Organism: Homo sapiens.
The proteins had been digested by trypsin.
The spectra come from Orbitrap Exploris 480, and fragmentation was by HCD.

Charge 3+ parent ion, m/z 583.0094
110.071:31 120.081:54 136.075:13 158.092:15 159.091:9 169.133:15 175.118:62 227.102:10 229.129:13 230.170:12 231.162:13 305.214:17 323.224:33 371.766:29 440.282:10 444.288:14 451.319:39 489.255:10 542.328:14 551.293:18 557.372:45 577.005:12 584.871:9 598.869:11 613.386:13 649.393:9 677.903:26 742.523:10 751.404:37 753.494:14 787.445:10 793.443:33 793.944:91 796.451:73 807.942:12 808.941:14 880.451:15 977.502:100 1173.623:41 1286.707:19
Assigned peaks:
120.081 immonium F
158.092 y1-NH3
175.118 y1
227.102 int. PE
229.129 y2-NH3
231.162 b1^2
305.214 cleaved tag
489.255 y9^2
542.328 b7^2
551.293 y5
557.372 b2-NH3
577.005 p-H2O^3
598.869 b8^2
649.393 b9^2
677.903 b10^2
751.404 y7
753.494 b4-NH3
880.451 y8
977.502 y9
1173.623 y11
1286.707 y12
Leading candidate: [+304.2071]-RLPVPESITGFAR
Conf.: high
Modifications: a TMTpro tag on the N-terminus
Formula: C73[13C]7H132N20[15N]2O21
Calculated monoisotopic mass: 1746.0113 Da
Precursor mass error: -2.8 ppm
Explained intensity: 54%
Backbone bonds with an ion: 10 of 12
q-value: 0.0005
Source protein: CDGSH iron-sulfur domain-containing protein 2 (CISD2, Q8N5K1)
Position in protein: 20-32
Measured neutral mass: 1746.006 Da
Residues the ladder does not order: P3-V4, F11-A12